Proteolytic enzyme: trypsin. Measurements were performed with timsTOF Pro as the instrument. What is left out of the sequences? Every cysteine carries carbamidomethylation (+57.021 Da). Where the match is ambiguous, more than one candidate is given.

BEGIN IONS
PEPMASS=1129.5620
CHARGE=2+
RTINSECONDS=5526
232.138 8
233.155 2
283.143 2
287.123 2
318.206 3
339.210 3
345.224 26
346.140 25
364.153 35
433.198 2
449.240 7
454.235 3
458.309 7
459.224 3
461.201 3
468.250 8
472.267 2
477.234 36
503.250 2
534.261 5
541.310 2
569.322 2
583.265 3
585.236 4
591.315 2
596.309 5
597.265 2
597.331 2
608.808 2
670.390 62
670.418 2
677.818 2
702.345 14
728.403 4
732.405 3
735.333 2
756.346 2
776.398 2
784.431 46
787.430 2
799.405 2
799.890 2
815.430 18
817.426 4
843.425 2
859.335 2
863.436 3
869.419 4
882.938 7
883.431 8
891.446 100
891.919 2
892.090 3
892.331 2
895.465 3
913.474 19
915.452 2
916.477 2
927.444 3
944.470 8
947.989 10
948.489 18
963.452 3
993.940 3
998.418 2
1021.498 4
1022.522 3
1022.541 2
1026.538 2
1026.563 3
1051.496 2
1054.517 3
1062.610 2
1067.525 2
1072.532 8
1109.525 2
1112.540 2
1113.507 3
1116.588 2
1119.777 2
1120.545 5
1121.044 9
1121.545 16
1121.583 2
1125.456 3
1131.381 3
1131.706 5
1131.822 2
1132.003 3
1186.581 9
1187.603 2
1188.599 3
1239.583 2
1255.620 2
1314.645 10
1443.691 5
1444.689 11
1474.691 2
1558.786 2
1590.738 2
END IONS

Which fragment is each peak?
232.138 = y2 +GR | 345.224 = y3 +L | 458.309 = y4 +I | 670.390 = y6 +PD | 784.431 = y7 +N | 913.474 = y8 +E | 1026.563 = y9 +I | 1186.581 = y10 +C | 1314.645 = y11 +Q | 1443.691 = y12 +E | 891.446 = y15++ +PQL | 947.989 = y16++ +L | 364.153 = b3 +DTF | 477.234 = b4 +L | 702.345 = b6 +PQ | 815.430 = b7 +L | 944.470 = b8 +E | 1072.532 = b9 +Q | 1474.691 = b12 +CIE | 895.465 = y8-H2O | 882.938 = y15-NH3++ | 346.140 = b3-H2O | 459.224 = b4-H2O | 927.444 = b8-NH3 | 1054.517 = b9-H2O | 449.240 = a4 | 787.430 = a7 | 916.477 = a8 | 1120.545 = precursor-H2O++ | 1121.044 = precursor-NH3++ | 948.489 = y16++ iso1 | 1121.545 = precursor-NH3++ iso1

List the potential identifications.
DTFLPQLEQCIENPDILGR, almost certain, 99%

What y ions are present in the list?
y2, y3, y4, y6, y7, y8, y9, y10, y11, y12, y15 and y16.

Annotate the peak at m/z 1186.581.
The identity of the m/z 1186.581 peak is y10: the last 10 residues (CIENPDILGR), charge 1+.